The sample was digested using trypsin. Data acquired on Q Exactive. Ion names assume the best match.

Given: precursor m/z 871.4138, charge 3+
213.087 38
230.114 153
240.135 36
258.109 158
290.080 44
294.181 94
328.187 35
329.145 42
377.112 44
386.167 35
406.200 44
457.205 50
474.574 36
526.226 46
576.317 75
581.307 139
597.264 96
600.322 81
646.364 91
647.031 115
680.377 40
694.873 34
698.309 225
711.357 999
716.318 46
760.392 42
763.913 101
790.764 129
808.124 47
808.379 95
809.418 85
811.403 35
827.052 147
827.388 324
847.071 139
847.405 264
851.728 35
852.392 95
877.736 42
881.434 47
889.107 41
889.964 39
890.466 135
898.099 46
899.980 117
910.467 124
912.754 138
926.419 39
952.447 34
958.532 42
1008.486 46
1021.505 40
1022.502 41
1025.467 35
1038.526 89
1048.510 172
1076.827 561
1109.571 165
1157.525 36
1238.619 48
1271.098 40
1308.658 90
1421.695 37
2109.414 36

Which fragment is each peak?
294.181 (y2 +FK) | 581.307 (y4 +TW) | 680.377 (y5 +V) | 809.418 (y6 +E) | 910.467 (y7 +T) | 1038.526 (y8 +Q) | 1109.571 (y9 +A) | 1308.658 (y11 +AQ) | 258.109 (b2 +(+57.02)-AE) | 329.145 (b3 +A) | 386.167 (b4 +G) | 457.205 (b5 +A) | 716.318 (b8 +SAT) | 1021.505 (y8-NH3) | 526.226 (b6-H2O) | 597.264 (b7-H2O) | 698.309 (b8-H2O) | 230.114 (a2) | 377.112 (internal SC(+57.02)E) | 1022.502 (y8-NH3 13C)

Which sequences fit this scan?
(+57.02)-AEAGASATLSC(+57.02)EVAQAQTEVTWFK
Probability: 85%
Also possible: AE(+57.02)AGASATLSC(+57.02)EVAQAQTEVTWFK - 5%

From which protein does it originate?
Obscurin (Obscn, A2AAJ9), residues 967 to 990.

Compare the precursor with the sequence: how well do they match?
The calculated m/z comes out at 871.4148, for an error of -1.1 ppm.

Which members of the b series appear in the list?
b2, b3, b4, b5 and b8.